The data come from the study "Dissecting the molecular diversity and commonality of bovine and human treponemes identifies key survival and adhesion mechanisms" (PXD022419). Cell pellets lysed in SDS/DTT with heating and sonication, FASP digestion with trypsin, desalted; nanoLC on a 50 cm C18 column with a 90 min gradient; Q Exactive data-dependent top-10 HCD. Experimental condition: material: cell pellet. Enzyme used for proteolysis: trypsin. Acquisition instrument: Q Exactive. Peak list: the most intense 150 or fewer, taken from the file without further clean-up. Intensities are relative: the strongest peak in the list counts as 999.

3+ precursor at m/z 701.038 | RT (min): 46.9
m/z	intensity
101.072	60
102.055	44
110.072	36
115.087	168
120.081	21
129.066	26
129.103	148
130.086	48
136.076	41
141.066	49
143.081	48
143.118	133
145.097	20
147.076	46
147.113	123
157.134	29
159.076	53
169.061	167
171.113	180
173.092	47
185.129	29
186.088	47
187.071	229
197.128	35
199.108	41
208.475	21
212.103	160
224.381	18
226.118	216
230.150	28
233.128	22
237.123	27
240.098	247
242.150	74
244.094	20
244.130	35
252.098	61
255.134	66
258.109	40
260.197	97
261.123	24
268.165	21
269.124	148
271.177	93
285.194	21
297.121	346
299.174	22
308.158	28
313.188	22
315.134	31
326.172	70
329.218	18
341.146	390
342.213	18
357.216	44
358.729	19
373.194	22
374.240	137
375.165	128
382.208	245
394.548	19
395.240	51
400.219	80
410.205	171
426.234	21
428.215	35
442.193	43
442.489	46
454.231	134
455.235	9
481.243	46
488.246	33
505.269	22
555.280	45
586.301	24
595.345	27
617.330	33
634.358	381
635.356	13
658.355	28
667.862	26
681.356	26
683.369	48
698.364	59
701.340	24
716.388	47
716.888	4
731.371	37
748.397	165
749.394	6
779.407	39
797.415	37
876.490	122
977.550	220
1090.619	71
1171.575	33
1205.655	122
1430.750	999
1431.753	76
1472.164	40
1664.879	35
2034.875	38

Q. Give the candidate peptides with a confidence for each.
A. EGAGLAATPQDITKNPYNLK
Estimated probability: 0.99

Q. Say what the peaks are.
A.
341.146  PQD internal
634.358  y5
297.121  b4-H2O
240.098  b3-H2O
187.071  b2
977.550  y8
226.118  PQ internal
171.113  GL internal
410.205  b5-H2O
115.087  AA-CO internal
169.061  b2-H2O
748.397  y6
212.103  NP internal
129.103  y1-H2O
374.240  y3
454.231  PQDI internal
143.118  GL-CO internal
375.165  NPY internal
147.113  y1
1205.655  y10
876.490  y7
260.197  y2
400.219  a5
242.150  AGL internal
1090.619  y9
101.072  immonium Q
159.076  a2
683.369  PQDITK internal
130.086  y1-NH3
143.081  AA internal
173.092  AT internal
186.088  GAG internal
481.243  b6-H2O
555.280  PQDIT internal
357.216  y3-NH3
102.055  a1
442.193  TPQD internal
136.076  immonium Y
199.108  TP internal
258.109  b3
731.371  y6-NH3
244.130  AAT internal
428.215  b5
617.330  y5-NH3
315.134  b4
185.129  LA internal
157.134  LA-CO internal
230.150  TK internal
658.355  y11-H2O^2
129.066  GA internal
261.123  PY internal
313.188  AGLA internal
299.174  GAGL internal
233.128  PY-CO internal
244.094  QD internal
145.097  AT-CO internal
635.356  y5 M+1
455.235  PQDI internal M+1
749.394  y6 M+1